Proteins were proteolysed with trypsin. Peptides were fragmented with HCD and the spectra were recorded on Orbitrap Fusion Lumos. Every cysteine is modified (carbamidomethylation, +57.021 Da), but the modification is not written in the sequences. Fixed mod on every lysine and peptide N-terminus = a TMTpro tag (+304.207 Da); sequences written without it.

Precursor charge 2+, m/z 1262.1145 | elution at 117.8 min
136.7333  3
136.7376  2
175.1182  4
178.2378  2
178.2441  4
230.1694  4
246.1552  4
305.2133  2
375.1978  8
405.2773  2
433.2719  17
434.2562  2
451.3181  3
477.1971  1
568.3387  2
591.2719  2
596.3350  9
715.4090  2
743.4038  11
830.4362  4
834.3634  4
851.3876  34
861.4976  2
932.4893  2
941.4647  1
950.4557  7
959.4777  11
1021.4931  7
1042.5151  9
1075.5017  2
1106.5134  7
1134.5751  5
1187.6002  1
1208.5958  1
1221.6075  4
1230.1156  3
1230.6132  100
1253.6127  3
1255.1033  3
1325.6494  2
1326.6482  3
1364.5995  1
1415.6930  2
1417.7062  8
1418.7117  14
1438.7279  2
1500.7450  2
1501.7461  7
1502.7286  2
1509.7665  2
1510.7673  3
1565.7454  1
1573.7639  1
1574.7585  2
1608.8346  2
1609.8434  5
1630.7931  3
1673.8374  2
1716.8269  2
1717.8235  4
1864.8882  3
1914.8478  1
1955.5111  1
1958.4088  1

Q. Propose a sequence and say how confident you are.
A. QYFSEM[Oxidation]PWLAVPYTDEAR - confident, 99%

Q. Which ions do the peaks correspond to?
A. 175.12 (y1) | 246.16 (y2) | 375.20 (y3) | 591.27 (y5) | 851.39 (y7) | 950.46 (y8) | 1021.49 (y9) | 1134.58 (y10) | 1417.71 (y12) | 433.27 (b1) | 596.34 (b2) | 743.40 (b3) | 830.44 (b4) | 959.48 (b5) | 1106.51 (b6) | 1502.73 (b9) | 1573.76 (b10) | 834.36 (y7-NH3) | 1500.75 (y13-CH4SO) | 1716.83 (y15-CH4SO) | 941.46 (b5-H2O) | 1042.52 (b6-CH4SO) | 1325.65 (b8-CH4SO) | 1438.73 (b9-CH4SO) | 1509.77 (b10-CH4SO) | 1608.83 (b11-CH4SO) | 405.28 (a1) | 568.34 (a2) | 715.41 (a3) | 1230.12 (precursor-CH4SO++) | 477.20 (int. PYTD) | 305.21 (cleaved tag) | 1326.65 (b8-CH4SO M+1) | 1418.71 (y12 M+1) | 1510.77 (b10-CH4SO M+1) | 1574.76 (b10 M+1)

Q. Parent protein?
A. Nucleoredoxin (NXN, Q6DKJ4), residues 245 to 262.

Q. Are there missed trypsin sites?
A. No.

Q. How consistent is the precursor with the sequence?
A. Calculated m/z 1262.1129 implies an error of +1.3 ppm.

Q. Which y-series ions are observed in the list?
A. y1, y2, y3, y5, y7, y8, y9, y10 and y12.